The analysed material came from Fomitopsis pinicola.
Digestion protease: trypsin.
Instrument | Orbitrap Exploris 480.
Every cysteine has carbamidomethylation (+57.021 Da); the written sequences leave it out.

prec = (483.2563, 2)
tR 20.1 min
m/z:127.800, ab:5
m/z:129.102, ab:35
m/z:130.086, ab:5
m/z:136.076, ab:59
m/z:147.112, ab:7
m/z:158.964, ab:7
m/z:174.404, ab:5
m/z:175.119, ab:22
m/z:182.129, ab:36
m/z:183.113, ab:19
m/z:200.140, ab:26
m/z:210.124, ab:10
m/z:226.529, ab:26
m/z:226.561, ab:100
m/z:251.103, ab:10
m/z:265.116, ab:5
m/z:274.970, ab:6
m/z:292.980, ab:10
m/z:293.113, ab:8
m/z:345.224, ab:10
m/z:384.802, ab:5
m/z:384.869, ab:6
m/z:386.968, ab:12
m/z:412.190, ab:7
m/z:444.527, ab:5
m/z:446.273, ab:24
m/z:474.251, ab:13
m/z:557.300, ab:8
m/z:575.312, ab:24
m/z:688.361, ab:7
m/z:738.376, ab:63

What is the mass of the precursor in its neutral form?
It comes to 964.498 Da, via (m/z − 1.00728) × 2.

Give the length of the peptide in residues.
The peptide has 8 residues.

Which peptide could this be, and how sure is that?
1. QVYETAVR (0.99)

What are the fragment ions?
175.12 y1; 345.22 y3; 446.27 y4; 575.31 y5; 738.38 y6; 557.30 y5-18; 210.12 b2-18; 200.14 a2; 474.25 precursor-18^2; 265.12 YE-28 internal; 293.11 YE internal; 136.08 Y immonium

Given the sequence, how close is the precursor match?
The error is +0.3 ppm relative to the theoretical m/z of 483.2562.

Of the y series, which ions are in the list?
y1, y3, y4, y5 and y6.

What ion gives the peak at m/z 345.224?
The annotation at m/z 345.224 is y3, which stands for the last 3 residues (AVR), charge 1+.

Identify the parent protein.
Pre-mRNA-splicing factor CLF1 (FOMPIDRAFT_1026325, S8DKH7, Fomitopsis schrenkii), residues 371 to 378 (not unique: other genes encoding it, 1).